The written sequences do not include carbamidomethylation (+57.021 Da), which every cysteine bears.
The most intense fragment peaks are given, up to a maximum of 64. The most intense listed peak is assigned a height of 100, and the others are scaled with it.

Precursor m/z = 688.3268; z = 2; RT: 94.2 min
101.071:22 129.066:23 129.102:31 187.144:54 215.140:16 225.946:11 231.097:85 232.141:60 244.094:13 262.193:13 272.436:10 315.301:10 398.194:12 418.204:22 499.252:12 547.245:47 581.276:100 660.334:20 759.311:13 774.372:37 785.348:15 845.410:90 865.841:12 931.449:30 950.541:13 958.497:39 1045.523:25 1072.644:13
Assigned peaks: y(8) (845.410) | y(2) (232.141) | y(5) (547.245) | y(9) (958.497) | y(7) (774.372) | y(10) (1045.523) | b(2) (129.066) | y(4) (418.204) | a(2) (101.071) | y(6) (660.334) | b(3) (244.094)
Possible identities:
- GADSSLANIEADGR: 99%
Modified residues: none | Molecular formula: C54H90N18O24 | Explained intensity: 47% | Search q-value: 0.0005 | Protein: phosphoserine transaminase (LOC112286763, A0A2K1K3B7) | Position in protein: 68-81 | Species: Physcomitrium patens | Precursor neutral mass: 1374.639 Da

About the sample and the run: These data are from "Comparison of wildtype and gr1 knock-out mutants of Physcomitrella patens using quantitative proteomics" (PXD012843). The sample under study is from Physcomitrium patens. Experimental condition: material: protonema; treatment: high light; time: 1 h; mixed genotypes: wild type background (plastid roGFP2 sensor line) and gr1 knockout. Digested with trypsin. The spectra come from Q Exactive, and fragmentation was by HCD.